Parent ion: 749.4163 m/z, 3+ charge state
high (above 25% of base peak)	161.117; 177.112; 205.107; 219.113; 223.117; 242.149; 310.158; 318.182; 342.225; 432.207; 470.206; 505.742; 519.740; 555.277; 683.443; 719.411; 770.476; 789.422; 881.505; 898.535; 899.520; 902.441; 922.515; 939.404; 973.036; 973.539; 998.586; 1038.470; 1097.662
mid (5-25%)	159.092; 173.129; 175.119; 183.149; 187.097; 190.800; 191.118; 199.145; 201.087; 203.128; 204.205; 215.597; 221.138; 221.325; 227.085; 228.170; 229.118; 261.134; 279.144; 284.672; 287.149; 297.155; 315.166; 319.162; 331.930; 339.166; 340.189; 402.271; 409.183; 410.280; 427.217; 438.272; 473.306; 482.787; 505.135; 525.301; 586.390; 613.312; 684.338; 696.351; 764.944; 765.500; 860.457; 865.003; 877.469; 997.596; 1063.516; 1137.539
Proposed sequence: STLTDSLVSKAGIIAGAKAGETR
Confidence: probable
Lower-ranked matches: none close
PTMs: none; Monoisotopic mass: 2245.2278 Da; Precursor error: -0.3 ppm; Share of listed intensity explained: 10%; Bond coverage: 8 of 22; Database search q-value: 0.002; Source protein: Eukaryotic translation elongation factor 2 (eEF2, P13060); Protein positions: 33-55; Taxon: Drosophila melanogaster
Peaks accounted for: 175.119 -> y_1, 764.944 -> y_16^2, 789.422 -> y_8, 860.457 -> y_9, 865.003 -> y_18^2, 922.515 -> y_19^2, 973.036 -> y_20^2, 973.539 -> y_10

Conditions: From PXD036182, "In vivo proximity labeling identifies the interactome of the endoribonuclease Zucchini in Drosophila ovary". organism=Drosophila melanogaster. Sample conditions: material: ovary; extract: streptavidin-enriched biotinylated peptides. The digest was prepared with trypsin. Instrument and fragmentation method: Orbitrap Eclipse, HCD.